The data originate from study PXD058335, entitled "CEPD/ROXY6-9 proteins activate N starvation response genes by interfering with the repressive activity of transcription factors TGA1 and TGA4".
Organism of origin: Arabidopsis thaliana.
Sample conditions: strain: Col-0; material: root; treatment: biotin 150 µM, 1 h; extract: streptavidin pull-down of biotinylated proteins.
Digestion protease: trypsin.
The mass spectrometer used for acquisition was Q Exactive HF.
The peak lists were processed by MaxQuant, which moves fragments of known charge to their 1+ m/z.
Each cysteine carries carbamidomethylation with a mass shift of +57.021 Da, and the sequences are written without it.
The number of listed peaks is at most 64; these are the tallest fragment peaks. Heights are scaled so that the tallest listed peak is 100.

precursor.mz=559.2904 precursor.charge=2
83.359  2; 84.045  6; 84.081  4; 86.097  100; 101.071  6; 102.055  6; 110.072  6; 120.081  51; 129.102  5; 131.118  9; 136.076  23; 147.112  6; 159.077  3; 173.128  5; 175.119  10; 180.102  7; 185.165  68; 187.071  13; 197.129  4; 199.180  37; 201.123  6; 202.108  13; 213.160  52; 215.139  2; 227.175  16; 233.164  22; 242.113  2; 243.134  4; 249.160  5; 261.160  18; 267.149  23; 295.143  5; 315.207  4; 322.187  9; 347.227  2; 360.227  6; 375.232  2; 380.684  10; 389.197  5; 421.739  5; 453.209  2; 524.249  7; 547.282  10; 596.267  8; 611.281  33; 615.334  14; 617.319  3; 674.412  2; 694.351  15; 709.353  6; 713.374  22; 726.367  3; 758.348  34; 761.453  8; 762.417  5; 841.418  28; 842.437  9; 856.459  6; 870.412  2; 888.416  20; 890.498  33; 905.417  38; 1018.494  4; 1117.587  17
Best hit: VLFFSTM[Oxidation]TR
Posterior probability: 99%
Chemical formula: C51H80N12O14S; Calculated monoisotopic mass: 1116.5638 Da; Error: +2.2 ppm; Intensity explained: 58%; Backbone bonds with an ion: 6 of 8; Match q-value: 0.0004; Stretches of unproven order: T6-T8
What each peak is: 86.097 imm(L/I), 185.165 a2, 213.160 b2, 120.081 imm(F), 905.417 y7, 758.348 y6, 611.281 y5, 841.418 y7-CH4SO, 267.149 int FF-CO, 233.164 int LF-CO, 261.160 int LF, 694.351 y6-CH4SO, 547.282 y5-CH4SO, 175.119 y1, 524.249 y4, 360.227 b3, 295.143 int FF, 1018.494 y8, 453.209 y7^2